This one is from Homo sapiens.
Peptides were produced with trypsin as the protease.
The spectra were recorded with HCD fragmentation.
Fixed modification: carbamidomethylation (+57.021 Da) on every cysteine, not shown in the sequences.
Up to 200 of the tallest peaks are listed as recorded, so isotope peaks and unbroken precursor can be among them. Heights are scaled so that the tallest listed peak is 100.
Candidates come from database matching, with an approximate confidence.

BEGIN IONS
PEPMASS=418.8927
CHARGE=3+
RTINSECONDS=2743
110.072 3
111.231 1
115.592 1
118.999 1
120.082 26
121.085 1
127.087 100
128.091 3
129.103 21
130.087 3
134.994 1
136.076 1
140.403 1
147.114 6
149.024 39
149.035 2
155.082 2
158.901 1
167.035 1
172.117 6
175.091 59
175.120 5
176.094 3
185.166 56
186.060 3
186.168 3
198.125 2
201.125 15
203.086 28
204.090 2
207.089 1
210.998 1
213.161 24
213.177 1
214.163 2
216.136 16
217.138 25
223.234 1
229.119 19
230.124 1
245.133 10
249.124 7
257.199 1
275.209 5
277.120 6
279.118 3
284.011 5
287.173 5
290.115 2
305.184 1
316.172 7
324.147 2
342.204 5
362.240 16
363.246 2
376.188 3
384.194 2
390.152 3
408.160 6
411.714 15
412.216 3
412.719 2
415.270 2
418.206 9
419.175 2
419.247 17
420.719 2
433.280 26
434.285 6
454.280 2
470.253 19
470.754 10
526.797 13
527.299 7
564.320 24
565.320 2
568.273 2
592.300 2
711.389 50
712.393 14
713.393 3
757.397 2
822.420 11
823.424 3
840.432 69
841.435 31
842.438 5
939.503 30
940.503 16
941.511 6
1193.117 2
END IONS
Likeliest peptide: AMIVEFMASKK [99%]
Mods: none | Chemical formula: C56H95N13O15S2 | Theoretical neutral mass: 1253.6512 Da | Intensity explained: 77% | Bond coverage: 9 of 10 | Organism: Homo sapiens | Observed mass: 1253.656 Da
Identified fragments: 120.082 [F immonium]; 121.085 [F immonium isotope]; 129.103 [y1-H2O]; 130.087 [y1-NH3]; 147.114 [y1]; 175.091 [a2]; 176.094 [a2 isotope]; 185.166 [IV-CO internal]; 186.168 [IV-CO internal isotope]; 198.125 [SK-H2O internal]; 201.125 [VE-CO internal]; 203.086 [b2]; 204.090 [b2 isotope]; 213.161 [IV internal]; 214.163 [IV internal isotope]; 216.136 [SK internal]; 217.138 [MI-CO internal]; 229.119 [VE internal]; 230.124 [VE internal isotope]; 245.133 [MI internal]; 249.124 [EF-CO internal]; 257.199 [y2-H2O]; 275.209 [y2]; 277.120 [EF internal]; 279.118 [FM internal]; 287.173 [ASK internal]; 316.172 [b3]; 342.204 [IVE internal]; 362.240 [y3]; 363.246 [y3 isotope]; 376.188 [VEF internal]; 390.152 [EFM-H2O internal]; 408.160 [EFM internal]; 411.714 [y7-H2O++]; 412.216 [y7-H2O++ isotope]; 412.719 [y7-H2O++ 2nd isotope]; 415.270 [y4-H2O]; 420.719 [y7++]; 433.280 [y4]; 434.285 [y4 isotope]; 470.253 [y8++]; 470.754 [y8++ isotope]; 526.797 [y9++]; 527.299 [y9++ isotope]; 564.320 [y5]; 565.320 [y5 isotope]; 711.389 [y6]; 712.393 [y6 isotope]; 713.393 [y6 2nd isotope]; 822.420 [y7-H2O]; 823.424 [y7-H2O isotope]; 840.432 [y7]; 841.435 [y7 isotope]; 842.438 [y7 2nd isotope]; 939.503 [y8]; 940.503 [y8 isotope]; 941.511 [y8 2nd isotope]